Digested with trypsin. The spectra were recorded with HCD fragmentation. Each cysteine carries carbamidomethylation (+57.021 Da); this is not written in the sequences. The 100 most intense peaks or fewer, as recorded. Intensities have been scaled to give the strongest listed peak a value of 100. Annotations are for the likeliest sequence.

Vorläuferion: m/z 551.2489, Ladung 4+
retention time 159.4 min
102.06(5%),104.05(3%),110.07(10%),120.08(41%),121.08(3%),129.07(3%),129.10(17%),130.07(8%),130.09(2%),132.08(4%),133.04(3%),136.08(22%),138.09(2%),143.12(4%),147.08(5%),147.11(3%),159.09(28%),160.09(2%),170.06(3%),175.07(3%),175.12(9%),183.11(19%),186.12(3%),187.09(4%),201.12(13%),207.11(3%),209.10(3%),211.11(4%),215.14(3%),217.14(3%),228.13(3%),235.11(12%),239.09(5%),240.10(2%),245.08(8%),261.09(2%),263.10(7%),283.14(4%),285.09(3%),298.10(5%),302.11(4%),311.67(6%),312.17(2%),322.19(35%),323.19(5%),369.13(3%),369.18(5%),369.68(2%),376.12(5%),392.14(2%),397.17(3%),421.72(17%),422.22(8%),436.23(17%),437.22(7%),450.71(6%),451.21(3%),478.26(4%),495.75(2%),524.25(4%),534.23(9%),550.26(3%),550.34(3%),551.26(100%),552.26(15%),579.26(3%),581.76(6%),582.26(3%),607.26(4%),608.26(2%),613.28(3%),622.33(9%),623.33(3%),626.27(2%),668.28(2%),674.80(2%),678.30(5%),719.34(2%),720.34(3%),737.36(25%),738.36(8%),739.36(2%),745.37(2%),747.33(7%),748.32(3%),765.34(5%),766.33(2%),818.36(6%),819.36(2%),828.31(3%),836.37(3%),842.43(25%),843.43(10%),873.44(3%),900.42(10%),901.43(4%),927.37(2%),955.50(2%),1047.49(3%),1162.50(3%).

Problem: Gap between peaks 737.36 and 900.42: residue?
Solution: Delta = 163.06; match: tyrosine (Y) (residue mass 163.06).

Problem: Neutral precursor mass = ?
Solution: A neutral mass of 2200.966 Da follows from (m/z − 1.00728) × 4.

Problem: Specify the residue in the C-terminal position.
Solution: Arginine (R)

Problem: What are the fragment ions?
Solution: 120.08 is imm F, 322.19 is y(2)+, 159.09 is imm W, 737.36 is y(6)+, 136.08 is imm Y, 201.12 is a(2)+, 235.11 is int. DF-CO, 900.42 is y(7)+, 110.07 is imm H, 175.12 is y(1)+, 622.33 is y(5)+, 738.36 is y(6)+ 13C, 437.22 is y(3)+, 263.10 is int. DF, 311.67 is y(5)++, 450.71 is y(7)++, 581.76 is y(9)++, 102.06 is a(1)+, 765.34 is b(7)-H2O+, 678.30 is b(6)-H2O+, 369.18 is y(6)++, 298.10 is int. CH, 323.19 is y(2)+ 13C, 607.26 is b(5)-H2O+, 901.43 is y(7)+ 13C, 211.11 is b(2)-H2O+, 302.11 is int. WD, 524.25 is y(8)++, 121.08 is imm F 13C, 623.33 is y(5)+ 13C, 209.10 is int. HA, 582.26 is y(9)++ 13C, 451.21 is y(7)++ 13C, 397.17 is int. VCH, 720.34 is y(6)-NH3+, 1047.49 is y(8)+, 133.04 is imm C(cam), 186.12 is int. GK, 836.37 is b(8)-H2O+, 160.09 is imm W 13C, 608.26 is b(5)-H2O+ 13C, 369.68 is y(6)++ 13C, 312.17 is y(5)++ 13C, 766.33 is b(7)-H2O+ 13C, 739.36 is y(6)+ 13C2, 674.80 is y(10)++, 719.34 is y(6)-H2O+

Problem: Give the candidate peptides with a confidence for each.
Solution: EVVCHASAWDFYN[Deamidated]GKDFR
Probability: 0.99
Other contenders: none

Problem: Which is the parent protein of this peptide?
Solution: Angiotensin-converting enzyme (ACE, P12821), residues 954 to 971.

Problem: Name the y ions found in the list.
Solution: y1, y2, y3, y5, y6, y7, y8, y9 and y10.

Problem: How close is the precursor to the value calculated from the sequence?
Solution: Against the calculated m/z of 551.2482, the error is +1.3 ppm.